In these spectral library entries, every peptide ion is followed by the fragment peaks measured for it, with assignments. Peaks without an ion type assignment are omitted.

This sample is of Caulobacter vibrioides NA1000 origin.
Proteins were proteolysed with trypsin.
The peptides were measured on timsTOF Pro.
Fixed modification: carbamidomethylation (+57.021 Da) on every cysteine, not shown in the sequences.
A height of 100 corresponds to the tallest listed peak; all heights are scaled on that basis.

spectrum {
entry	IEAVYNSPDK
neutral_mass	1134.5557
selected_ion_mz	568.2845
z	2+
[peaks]
mz:215.14 | height:10 | annotation:a2
mz:243.13 | height:24 | annotation:b2
mz:262.14 | height:4 | annotation:y2
mz:286.18 | height:2 | annotation:a3
mz:314.17 | height:26 | annotation:b3
mz:341.18 | height:3 | annotation:y3-H2O
mz:359.19 | height:24 | annotation:y3
mz:428.21 | height:2 | annotation:y4-H2O
mz:446.22 | height:27 | annotation:y4
mz:463.22 | height:2 | annotation:int EAVY
mz:511.75 | height:3 | annotation:y9 2+
mz:543.24 | height:6 | annotation:y5-NH3
mz:559.27 | height:3 | annotation:parent-H2O 2+
mz:560.26 | height:30 | annotation:y5
mz:705.31 | height:8 | annotation:y6-H2O
mz:723.33 | height:46 | annotation:y6
mz:805.38 | height:3 | annotation:y7-NH3
mz:822.40 | height:36 | annotation:y7
mz:875.42 | height:14 | annotation:y8-H2O
mz:893.43 | height:100 | annotation:y8
mz:1004.47 | height:6 | annotation:y9-H2O
mz:1022.48 | height:38 | annotation:y9
}
Assignment confidence: 99%